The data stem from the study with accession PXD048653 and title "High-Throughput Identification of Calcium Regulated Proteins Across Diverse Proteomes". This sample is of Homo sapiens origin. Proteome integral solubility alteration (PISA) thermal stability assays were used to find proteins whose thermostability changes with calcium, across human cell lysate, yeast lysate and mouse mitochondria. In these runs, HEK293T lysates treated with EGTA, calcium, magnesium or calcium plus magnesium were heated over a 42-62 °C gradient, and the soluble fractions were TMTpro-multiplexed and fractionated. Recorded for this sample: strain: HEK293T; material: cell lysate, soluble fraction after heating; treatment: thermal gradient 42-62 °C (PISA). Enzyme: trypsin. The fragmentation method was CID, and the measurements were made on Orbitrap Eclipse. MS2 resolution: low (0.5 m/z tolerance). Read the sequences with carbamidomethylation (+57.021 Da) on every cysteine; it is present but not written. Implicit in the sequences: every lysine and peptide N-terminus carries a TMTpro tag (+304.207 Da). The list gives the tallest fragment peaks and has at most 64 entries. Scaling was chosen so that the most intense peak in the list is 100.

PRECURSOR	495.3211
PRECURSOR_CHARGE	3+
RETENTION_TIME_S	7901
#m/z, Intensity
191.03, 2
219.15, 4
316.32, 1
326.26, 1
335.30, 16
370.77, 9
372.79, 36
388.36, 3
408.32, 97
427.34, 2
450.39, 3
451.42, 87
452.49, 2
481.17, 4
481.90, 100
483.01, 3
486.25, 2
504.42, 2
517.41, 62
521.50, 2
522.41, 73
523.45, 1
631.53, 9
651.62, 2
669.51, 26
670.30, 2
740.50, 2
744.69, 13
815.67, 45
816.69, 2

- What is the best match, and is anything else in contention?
  - VGGLLAFAK, 99%

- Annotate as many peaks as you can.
  451.42 -> y1 | 522.41 -> y2 | 669.51 -> y3 | 335.30 -> y3^2+ | 740.50 -> y4 | 370.77 -> y4^2+ | 427.34 -> y5^2+ | 631.53 -> b4 | 744.69 -> b5 | 372.79 -> b5^2+ | 815.67 -> b6 | 408.32 -> b6^2+ | 481.90 -> b7^2+ | 517.41 -> b8^2+ | 504.42 -> y2-H2O | 452.49 -> y1 M+1 | 523.45 -> y2 M+1 | 816.69 -> b6 M+1

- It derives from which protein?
  DNA polymerase delta catalytic subunit (POLD1, P28340), residues 999 to 1007.

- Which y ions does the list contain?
  y1, y2, y3, y4 and y5.